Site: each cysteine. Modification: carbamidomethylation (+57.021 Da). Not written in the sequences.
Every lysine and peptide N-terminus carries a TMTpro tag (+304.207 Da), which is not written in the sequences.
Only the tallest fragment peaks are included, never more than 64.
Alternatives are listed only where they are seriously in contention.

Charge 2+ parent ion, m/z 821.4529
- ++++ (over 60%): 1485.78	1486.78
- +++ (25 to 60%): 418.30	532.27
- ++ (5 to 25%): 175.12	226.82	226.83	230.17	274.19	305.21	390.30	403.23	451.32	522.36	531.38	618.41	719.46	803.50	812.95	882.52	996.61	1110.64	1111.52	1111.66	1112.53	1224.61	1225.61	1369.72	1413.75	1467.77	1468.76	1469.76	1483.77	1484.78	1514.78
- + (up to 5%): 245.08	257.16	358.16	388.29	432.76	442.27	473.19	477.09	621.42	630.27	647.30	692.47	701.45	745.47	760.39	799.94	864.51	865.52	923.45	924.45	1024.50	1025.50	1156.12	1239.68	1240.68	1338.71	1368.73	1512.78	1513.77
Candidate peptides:
1. LLSTYIDEEVR - 0.99
Molecular formula: C67[13C]7H121N15[15N]2O24
Precursor mass error: -2.0 ppm
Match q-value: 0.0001
Protein: Ribonucleoside-diphosphate reductase (nrdA, Q6MLM3)
Protein's organism: Bdellovibrio bacteriovorus
Order not shown by the fragments: none
Annotated peaks: 532.27 -> y_4 | 418.30 -> b_1 | 274.19 -> y_2 | 175.12 -> y_1 | 531.38 -> b_2 | 390.30 -> a_1 | 305.21 -> cleaved tag | 1224.61 -> y_10 | 618.41 -> b_3 | 719.46 -> b_4 | 882.52 -> b_5 | 403.23 -> y_3 | 812.95 -> parent-NH3^2 | 1111.52 -> y_9 | 1110.64 -> b_7 | 701.45 -> b_4-H2O | 257.16 -> y_2-NH3 | 647.30 -> y_5 | 924.45 -> y_7 iso1 | 923.45 -> y_7 | 630.27 -> y_5-NH3 | 760.39 -> y_6 | 1368.73 -> b_9 | 1024.50 -> y_8 | 358.16 -> int IDE | 1239.68 -> b_8 | 864.51 -> b_5-H2O | 473.19 -> int DEEV

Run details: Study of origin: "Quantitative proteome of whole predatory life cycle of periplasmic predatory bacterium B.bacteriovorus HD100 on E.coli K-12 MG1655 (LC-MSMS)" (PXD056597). Organism of origin: Bdellovibrio bacteriovorus HD100. The sample: strain: HD100 and K-12 MG1655; material: cell pellet; genotype: wild type; medium: Ca/HEPES buffer. Digestion was done with trypsin. Instrument of acquisition: Orbitrap Fusion Lumos.